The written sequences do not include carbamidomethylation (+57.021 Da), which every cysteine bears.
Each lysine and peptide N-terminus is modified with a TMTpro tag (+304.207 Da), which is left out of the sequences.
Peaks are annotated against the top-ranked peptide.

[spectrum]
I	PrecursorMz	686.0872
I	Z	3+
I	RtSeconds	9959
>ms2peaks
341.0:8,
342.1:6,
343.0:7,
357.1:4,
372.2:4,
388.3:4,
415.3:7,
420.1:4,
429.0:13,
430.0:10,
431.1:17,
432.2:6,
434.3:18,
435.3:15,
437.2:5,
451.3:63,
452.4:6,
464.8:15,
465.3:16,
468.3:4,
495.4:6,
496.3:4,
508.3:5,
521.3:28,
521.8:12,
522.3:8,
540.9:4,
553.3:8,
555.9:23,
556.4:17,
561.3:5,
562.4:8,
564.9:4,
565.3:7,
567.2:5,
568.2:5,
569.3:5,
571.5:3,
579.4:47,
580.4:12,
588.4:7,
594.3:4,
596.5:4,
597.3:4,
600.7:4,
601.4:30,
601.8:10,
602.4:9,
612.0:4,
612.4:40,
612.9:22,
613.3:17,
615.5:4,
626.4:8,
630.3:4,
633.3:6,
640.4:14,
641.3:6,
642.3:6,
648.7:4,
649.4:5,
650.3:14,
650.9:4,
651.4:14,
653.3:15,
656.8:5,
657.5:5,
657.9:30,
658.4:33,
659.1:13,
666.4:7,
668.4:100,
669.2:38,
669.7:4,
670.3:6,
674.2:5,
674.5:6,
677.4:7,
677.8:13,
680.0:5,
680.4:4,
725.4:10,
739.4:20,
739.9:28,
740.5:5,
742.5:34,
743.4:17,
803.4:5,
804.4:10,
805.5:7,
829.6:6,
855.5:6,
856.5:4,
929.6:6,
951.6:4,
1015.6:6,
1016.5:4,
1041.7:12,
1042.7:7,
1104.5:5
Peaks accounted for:
451.3,y1 +K
579.4,y2 +Q
742.5,y3 +Y
855.5,y4 +L
1015.6,y5 +C
588.4,b3 +AVL
829.6,b5 +LQ
465.3,b6²⁺ +V
1041.7,b7 +I
521.3,b7²⁺
601.4,b8²⁺ +C
658.4,b9²⁺ +L
739.9,b10²⁺ +Y
434.3,y1-NH3
725.4,y3-NH3
452.4,y1 iso1
580.4,y2 iso1
743.4,y3 iso1
856.5,y4 iso1
1016.5,y5 iso1
1042.7,b7 iso1
Peptide: AVLLQVICLYQK, probability 99%
Modifications: only the fixed ones | Molecular formula: C83[13C]14H164N18[15N]4O23S | Calculated monoisotopic mass: 2055.2411 Da | Mass error: -0.7 ppm | Intensity explained: 33% | Bond coverage: 8 of 11 | From protein: Nucleolar pre-ribosomal-associated protein 1 (URB1, O60287) | Residues: 556-567 | Species: Homo sapiens | Precursor neutral mass: 2055.240 Da | Residues the ladder does not order: A1-L3, L4-Q5

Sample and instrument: The sample originates from Homo sapiens. Sample details: strain: Ramos; material: cells; extract: streptavidin enrichment of probe-labelled proteins (protein-directed ABPP); method: TMT multiplex, MS3, Orbitrap; multiplexed conditions: DMSO or competitors FWG-1A, FWG-1B, FWG-2A, FWG-2B (50 µM, 3 h) followed by alkyne probes FWG-3A, FWG-3B, FWG-4A, FWG-4B (10 µM, 1 h); fraction: 03. Proteolytic enzyme: trypsin. How were the ions fragmented? By CID. Fragment tolerance: 0.5 m/z.